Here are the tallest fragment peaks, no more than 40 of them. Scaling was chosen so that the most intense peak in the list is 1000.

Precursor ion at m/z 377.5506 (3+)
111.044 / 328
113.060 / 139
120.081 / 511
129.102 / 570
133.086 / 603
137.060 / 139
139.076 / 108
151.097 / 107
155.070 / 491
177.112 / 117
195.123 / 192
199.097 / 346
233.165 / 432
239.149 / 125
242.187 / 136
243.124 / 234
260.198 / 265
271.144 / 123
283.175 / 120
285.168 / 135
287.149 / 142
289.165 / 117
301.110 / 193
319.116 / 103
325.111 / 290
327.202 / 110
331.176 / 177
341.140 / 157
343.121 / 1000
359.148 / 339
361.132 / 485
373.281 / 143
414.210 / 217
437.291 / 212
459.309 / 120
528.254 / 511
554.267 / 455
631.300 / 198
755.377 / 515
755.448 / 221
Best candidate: RQENMVLKL
Match confidence: very likely, 90%
Modifications: none | Chemical formula: C48H87N15O14S | Calculated monoisotopic mass: 1129.6278 Da | Error: +1.9 ppm | Matched intensity: 16% | Bonds covered: 5 of 8 | Residues whose order the peaks leave open: R1-Q2, M5-V6, K8-L9
Annotated peaks: b3-NH3 2+ (199.097), y2-H2O (242.187), y2 (260.198), b2 (285.168), y3 (373.281), b3 (414.210), b4 (528.254)

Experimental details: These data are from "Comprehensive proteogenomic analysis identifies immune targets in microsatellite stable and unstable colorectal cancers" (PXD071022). Species: Homo sapiens. Experimental condition: material: primary tumor tissue (colon); clinical group: mucinous adenocarcinoma; extract: HLA class I peptides (W6/32 immunoprecipitation). The peptides were measured without protease digestion. Note that the instrument was Orbitrap Ascend.